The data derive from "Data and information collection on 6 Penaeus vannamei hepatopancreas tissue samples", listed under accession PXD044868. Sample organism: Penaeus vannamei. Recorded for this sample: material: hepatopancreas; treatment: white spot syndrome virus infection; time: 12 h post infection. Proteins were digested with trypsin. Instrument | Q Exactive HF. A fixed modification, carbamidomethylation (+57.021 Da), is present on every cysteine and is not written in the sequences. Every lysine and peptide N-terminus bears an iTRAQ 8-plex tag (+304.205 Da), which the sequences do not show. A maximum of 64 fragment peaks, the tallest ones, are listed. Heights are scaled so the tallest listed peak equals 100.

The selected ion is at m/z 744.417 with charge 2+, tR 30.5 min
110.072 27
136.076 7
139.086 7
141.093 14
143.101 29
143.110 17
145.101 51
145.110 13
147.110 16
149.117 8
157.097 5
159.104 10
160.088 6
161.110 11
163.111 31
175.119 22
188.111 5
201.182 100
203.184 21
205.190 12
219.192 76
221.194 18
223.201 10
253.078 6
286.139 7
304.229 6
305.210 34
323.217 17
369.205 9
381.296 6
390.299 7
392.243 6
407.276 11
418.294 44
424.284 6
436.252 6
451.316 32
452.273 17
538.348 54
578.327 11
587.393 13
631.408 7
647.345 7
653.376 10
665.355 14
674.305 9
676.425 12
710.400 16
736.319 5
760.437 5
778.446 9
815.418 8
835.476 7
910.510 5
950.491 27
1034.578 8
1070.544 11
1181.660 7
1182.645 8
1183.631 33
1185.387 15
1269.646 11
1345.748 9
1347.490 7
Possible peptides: {"LCSIGN(+0.98)SK": "confident, 99%"}
Calculated monoisotopic mass: 1486.8275 Da
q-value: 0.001
Precursor neutral mass: 1486.819 Da
Order not shown by the fragments: none
Explained peaks:
y1	451.316
y2	538.348
y3	653.376
y4	710.400
y6	910.510
y7	1070.544
b1	418.294
b2	578.327
b3	665.355
b4	778.446
b5	835.476
b6	950.491
b3-H2O	647.345
b4-H2O	760.437
a1	390.299
internal IGN(+0.98)	286.139
whole tag	305.210